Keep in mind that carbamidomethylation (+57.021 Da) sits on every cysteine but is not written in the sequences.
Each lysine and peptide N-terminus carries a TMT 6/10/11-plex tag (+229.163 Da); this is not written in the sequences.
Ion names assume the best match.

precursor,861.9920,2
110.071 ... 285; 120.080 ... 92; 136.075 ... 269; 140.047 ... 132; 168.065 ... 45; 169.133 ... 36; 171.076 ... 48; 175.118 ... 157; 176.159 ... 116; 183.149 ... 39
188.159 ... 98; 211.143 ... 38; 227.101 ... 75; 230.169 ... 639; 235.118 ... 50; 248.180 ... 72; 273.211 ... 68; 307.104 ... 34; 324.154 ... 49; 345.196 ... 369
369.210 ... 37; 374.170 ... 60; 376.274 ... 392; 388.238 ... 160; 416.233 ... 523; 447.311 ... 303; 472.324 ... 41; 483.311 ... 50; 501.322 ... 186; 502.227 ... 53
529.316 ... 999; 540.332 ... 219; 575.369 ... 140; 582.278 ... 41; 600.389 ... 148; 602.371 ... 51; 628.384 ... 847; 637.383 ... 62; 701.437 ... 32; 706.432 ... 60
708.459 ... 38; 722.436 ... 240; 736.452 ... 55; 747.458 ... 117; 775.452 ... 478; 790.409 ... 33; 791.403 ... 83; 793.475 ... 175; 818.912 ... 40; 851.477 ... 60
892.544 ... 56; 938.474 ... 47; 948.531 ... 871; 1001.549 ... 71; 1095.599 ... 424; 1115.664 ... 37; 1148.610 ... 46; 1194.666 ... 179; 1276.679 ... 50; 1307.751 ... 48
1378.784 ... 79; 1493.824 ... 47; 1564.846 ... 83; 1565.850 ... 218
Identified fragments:
376.27,y1 +K
447.31,y2 +A
575.37,y3 +Q
722.44,y4 +F
851.48,y5 +E
948.53,y6 +P
1095.60,y7 +F
1194.67,y8 +V
1307.75,y9 +L
1378.78,y10 +A
345.20,b1 +D
416.23,b2 +A
529.32,b3 +L
628.38,b4 +V
775.45,b5 +F
1001.55,b7 +PE
1148.61,b8 +F
1276.68,b9 +Q
388.24,a2
501.32,a3
600.39,a4
747.46,a5
227.10,int PE
374.17,int FPE
502.23,int PEFQ
120.08,F immonium
230.17,cleaved tag
Assignment: DALVFPEFQAK
Estimated confidence: 99%
Close rivals: n/a
Modifications: only the fixed ones
Formula: C76[13C]8H129N15[15N]2O21
Monoisotopic mass: 1721.9758 Da
Precursor mass error: -3.7 ppm
Bonds covered: 10 of 10
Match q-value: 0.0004
Protein: Mitochondrial ATPase complex subunit ATP10 (NEMVEDRAFT_v1g240743, A7RU97)
Residues: 65-75
Species: Nematostella vectensis
Precursor neutral mass: 1721.969 Da

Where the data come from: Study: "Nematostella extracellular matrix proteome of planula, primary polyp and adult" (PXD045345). The sample was prepared from Nematostella vectensis. Experimental condition: material: decellularized mesoglea (extracellular matrix). Protease: trypsin. Mass spectrometer used: Q Exactive.